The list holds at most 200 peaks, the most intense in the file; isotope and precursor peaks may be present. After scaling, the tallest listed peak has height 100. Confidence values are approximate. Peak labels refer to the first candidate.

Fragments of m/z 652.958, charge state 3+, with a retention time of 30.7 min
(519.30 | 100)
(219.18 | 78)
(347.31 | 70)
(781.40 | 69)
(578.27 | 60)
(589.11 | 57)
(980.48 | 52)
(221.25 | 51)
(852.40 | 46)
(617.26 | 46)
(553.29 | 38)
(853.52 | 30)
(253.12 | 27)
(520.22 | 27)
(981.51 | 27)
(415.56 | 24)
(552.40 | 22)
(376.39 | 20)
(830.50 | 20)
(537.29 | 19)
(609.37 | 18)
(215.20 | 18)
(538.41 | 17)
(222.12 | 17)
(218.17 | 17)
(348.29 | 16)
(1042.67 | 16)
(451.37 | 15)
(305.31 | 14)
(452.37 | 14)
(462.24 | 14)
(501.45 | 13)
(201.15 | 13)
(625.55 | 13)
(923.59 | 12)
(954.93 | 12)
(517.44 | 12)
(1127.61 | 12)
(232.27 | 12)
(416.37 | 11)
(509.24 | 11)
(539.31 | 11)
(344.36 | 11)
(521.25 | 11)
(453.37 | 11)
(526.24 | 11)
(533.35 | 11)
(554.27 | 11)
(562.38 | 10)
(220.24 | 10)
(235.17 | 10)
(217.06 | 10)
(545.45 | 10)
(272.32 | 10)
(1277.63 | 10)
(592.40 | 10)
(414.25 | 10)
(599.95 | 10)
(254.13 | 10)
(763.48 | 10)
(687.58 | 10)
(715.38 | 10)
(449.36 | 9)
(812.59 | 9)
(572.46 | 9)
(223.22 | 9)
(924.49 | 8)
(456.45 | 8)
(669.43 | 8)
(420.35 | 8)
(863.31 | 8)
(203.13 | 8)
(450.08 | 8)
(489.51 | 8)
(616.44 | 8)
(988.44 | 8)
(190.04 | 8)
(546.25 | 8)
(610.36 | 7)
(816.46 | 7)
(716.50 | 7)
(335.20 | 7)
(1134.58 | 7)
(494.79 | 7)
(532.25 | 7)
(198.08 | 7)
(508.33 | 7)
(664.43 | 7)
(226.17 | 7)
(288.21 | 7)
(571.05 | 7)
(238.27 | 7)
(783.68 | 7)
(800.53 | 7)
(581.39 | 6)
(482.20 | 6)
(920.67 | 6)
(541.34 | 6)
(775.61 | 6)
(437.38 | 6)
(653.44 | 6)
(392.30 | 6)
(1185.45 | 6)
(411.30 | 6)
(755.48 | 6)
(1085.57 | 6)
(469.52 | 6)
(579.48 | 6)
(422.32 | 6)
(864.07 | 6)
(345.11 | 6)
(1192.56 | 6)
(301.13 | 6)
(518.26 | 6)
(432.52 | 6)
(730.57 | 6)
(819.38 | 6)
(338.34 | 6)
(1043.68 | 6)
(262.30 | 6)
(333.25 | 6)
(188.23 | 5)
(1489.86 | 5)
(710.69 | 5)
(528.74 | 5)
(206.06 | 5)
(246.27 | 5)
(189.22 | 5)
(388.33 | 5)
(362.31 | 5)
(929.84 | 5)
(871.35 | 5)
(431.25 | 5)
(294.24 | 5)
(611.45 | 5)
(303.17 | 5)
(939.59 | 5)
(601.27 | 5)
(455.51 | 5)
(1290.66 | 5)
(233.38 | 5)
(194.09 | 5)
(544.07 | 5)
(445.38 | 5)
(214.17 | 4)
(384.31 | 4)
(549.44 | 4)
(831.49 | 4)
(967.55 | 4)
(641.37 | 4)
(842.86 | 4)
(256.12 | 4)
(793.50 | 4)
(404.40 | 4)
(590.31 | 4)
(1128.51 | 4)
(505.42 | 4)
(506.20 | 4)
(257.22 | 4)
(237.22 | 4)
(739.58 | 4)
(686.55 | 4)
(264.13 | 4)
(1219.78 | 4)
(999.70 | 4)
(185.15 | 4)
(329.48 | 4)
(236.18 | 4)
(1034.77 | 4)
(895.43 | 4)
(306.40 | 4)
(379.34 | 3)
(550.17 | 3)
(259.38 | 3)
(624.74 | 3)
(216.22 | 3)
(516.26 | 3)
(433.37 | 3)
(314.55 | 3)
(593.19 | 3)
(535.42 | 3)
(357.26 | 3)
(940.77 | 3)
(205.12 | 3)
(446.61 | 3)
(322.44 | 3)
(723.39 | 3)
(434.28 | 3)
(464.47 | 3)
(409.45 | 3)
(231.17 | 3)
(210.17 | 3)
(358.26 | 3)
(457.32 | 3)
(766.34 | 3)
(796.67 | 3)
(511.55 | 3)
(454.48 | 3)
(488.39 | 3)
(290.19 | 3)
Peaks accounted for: 290.19 (y2) | 347.31 (y3) | 392.30 (b1) | 449.36 (b2) | 462.24 (y4) | 519.30 (y5) | 520.22 (y5 iso1) | 553.29 (b8²⁺) | 578.27 (b3) | 589.11 (b9²⁺) | 617.26 (y6-NH3) | 715.38 (b4) | 781.40 (y7) | 830.50 (b5) | 831.49 (b5 iso1) | 852.40 (y8) | 853.52 (y8 iso1) | 923.59 (y9) | 924.49 (y9 iso1) | 980.48 (y10) | 981.51 (y10 iso1) | 1127.61 (y11) | 1128.51 (y11 iso1)
Peptide matches:
  (+304.21)-SGEHDFGAAFDGDGDR, 0.99
Mods: an iTRAQ 8-plex tag on the N-terminus | Theoretical neutral mass: 1955.8553 Da | Explained intensity: 34% | Precursor neutral mass: 1955.852 Da

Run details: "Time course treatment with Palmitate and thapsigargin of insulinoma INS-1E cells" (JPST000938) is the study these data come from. The sample analysed here came from Rattus rattus. Experimental condition: material: INS-1E insulinoma cells; strain: INS-1E. Digestion protease: trypsin. The peptide ions were fragmented by CID; the mass spectrometer was LTQ Orbitrap Velos. Expect fragment mass errors of up to 0.5 m/z.